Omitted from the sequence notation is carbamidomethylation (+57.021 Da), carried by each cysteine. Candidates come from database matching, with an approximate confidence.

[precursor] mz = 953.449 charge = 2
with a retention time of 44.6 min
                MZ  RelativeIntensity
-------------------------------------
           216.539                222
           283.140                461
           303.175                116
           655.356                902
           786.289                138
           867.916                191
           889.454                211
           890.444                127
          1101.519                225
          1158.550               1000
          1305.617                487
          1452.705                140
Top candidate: GNPGQFFGPDAYPPSAQR
Estimated probability: 0.90
Bonds covered: 8 of 17; Order not shown by the fragments: G1-N2, P3-Q5, P9-D10, A11-Y12, P13-A16, Q17-R18
Fragment ions: y2 = 303.175, y6 = 655.356, y8 = 889.454, y10 = 1101.519, y11 = 1158.550, y12 = 1305.617, y13 = 1452.705, y16++ = 867.916, int PGQ = 283.140

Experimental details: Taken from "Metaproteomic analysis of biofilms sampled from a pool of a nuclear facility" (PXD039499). Experimental condition: organism: biofilm bacterial community (Sphingomonas, Caulobacter, Acidovorax); material: biofilm scraped from pool wall; setting: storage pool for radioactive materials in a nuclear facility. Protease used: trypsin. MS used: Q Exactive HF.